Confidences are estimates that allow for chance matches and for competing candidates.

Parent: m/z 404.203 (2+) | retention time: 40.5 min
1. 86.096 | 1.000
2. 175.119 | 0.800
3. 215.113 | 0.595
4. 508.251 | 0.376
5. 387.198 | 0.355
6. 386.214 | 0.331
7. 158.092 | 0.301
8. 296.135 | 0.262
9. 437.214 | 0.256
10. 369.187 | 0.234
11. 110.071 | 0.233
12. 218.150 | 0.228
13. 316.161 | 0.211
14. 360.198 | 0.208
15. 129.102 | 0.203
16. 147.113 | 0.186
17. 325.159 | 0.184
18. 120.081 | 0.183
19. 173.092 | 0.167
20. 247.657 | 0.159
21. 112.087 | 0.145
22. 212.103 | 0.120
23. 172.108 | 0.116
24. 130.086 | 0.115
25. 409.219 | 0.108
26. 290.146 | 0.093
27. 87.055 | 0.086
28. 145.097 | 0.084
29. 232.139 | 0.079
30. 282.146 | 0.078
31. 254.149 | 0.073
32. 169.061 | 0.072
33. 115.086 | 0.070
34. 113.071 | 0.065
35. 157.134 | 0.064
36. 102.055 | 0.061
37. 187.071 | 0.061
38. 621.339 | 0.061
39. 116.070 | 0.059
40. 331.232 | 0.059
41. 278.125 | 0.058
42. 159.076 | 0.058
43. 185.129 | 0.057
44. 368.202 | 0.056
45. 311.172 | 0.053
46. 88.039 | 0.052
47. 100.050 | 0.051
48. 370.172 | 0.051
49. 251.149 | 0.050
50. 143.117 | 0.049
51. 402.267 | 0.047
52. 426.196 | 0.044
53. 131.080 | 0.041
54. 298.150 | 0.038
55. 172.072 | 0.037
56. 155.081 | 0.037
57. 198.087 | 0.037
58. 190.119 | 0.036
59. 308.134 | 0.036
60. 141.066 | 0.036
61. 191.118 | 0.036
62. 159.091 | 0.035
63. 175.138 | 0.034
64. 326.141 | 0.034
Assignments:
m/z 175.12: y1
m/z 290.15: y2
m/z 437.21: y3
m/z 508.25: y4
m/z 621.34: y5
m/z 311.17: y5^2
m/z 187.07: b2
m/z 158.09: y1-NH3
m/z 169.06: b2-H2O
m/z 282.15: b3-H2O
m/z 102.06: a1
m/z 159.08: a2
m/z 86.10: imm L/I
m/z 88.04: imm D
m/z 112.09: imm R-NH3
m/z 120.08: imm F
Proposed sequence: EGLAFDR - 0.98
Formula: C35H54N10O12
Monoisotopic mass: 806.3923 Da
Explained intensity: 40%
Bonds covered: 5 of 6
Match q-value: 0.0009
Protein: Cyanophycin synthetase (cphA1, Q1LQI7)
Protein positions: 549-555
Taxon: Cupriavidus metallidurans
Stretches of unproven order: E1-G2

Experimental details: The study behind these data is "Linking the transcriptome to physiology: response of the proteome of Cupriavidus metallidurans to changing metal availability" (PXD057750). Sample species: Cupriavidus metallidurans CH34. Sample conditions: medium: Tris-buffered mineral salt medium with sodium gluconate. Proteins were digested with trypsin. Mass spectrometer Orbitrap Exploris 480, fragmentation HCD.